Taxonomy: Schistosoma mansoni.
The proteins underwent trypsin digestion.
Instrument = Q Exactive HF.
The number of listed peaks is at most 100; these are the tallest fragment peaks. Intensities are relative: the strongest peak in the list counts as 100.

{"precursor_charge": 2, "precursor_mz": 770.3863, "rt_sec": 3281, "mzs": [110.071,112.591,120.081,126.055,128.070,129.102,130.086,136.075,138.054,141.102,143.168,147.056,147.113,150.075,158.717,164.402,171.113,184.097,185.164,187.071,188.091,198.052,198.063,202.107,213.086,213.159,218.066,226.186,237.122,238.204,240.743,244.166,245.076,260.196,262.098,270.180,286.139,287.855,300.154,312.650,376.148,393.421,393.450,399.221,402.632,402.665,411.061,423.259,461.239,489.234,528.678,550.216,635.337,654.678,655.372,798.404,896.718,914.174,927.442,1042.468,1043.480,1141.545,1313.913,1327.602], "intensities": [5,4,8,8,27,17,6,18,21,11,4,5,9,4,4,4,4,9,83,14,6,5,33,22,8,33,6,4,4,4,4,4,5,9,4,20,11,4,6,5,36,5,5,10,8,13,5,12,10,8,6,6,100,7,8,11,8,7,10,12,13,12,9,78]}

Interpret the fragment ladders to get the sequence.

In neutral form, the 2+ precursor at m/z 770.3863 has a mass of 1538.758 Da.

y series, C-terminal end first, starting from the mass of water plus a proton (19.018):
y1 147.113: +128.095 = K
y2 260.196: +113.083 = L/I
y3 423.259: +163.063 = Y
y5 635.337: +212.078 = a gap that fits D + P (order open)
y6 798.404: +163.067 = Y
y7 927.442: +129.038 = E
y8 1042.468: +115.026 = D
y9 1141.545: +99.077 = V
y11 1327.602: +186.057 = a gap that fits A + D, or E + G (order open)
Spacing between the final y ion and MH+: 212.16 = a gap that fits L/I + V (order open)

b series | from N-terminus | start H+ (1.007):
b2 213.159: +212.152 = a gap that fits L/I + V (order open)
b3 270.180: +57.021 = G
b4 399.221: +129.041 = E

Sequence with mass gaps: [212.152 Da]GEVDEY[212.078 Da]YLK. Mass does not tell L from I, so L stands for either.

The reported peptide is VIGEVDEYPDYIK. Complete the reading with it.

- VI: calculated 212.152, observed 212.152
- PD: calculated 212.080, observed 212.078
Whole peptide: calculated 1538.750 Da, measured 1538.758.

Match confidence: 90%
Ions assigned:
y1: 147.113
y2: 260.196
y3: 423.259
y5: 635.337
y6: 798.404
y7: 927.442
y8: 1042.468
y9: 1141.545
y11: 1327.602
b2: 213.159
b3: 270.180
b4: 399.221
y1-18: 129.102
y1-17: 130.086
a2: 185.164
internal IG: 171.113
internal GE: 187.071
internal PD: 213.086
internal DE: 245.076
internal GEV: 286.139
internal IGE: 300.154
internal YPD: 376.148
internal PDYI: 489.234
Y immonium: 136.075
y8 isotope: 1043.480